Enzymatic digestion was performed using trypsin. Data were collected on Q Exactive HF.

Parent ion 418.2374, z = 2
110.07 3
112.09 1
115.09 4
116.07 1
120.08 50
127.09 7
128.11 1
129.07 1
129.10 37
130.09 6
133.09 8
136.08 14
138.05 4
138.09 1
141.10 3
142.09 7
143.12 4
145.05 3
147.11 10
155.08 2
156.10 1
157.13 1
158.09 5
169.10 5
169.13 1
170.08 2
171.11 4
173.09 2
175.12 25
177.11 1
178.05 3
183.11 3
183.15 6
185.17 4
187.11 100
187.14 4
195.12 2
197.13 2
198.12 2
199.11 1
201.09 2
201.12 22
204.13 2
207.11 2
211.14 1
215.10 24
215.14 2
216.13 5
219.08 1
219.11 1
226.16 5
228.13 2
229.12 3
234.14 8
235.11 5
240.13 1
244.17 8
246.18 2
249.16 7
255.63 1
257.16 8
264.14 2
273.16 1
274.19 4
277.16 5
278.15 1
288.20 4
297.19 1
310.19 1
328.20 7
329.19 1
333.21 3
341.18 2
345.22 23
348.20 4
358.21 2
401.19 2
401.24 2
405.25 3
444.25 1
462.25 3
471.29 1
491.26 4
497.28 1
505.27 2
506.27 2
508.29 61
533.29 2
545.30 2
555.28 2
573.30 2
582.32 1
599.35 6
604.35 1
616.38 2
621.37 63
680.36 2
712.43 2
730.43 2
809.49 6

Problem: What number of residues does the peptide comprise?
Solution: A total of 7 residues.

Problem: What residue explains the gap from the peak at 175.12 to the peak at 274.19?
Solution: Gap: 99.07 | Match: valine (V) | Residue mass: 99.07

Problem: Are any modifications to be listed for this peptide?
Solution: No.

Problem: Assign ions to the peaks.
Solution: {"175.12": "y1 +R", "274.19": "y2 +V", "345.22": "y3 +A", "508.29": "y4 +Y", "621.37": "y5 +I", "215.10": "b2 +DV", "158.09": "y1-NH3", "257.16": "y2-NH3", "328.20": "y3-NH3", "604.35": "y5-NH3", "187.11": "a2", "143.12": "internal AV-CO", "171.11": "internal AV", "207.11": "internal YA-CO", "235.11": "internal YA", "249.16": "internal IY-CO", "277.16": "internal IY", "112.09": "imm. R-NH3", "136.08": "imm. Y"}

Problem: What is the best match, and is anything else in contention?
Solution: DVIYAVR [0.99]

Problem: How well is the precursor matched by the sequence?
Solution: m/z calculated: 418.2373. Resulting error: +0.4 ppm.

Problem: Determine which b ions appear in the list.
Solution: b2.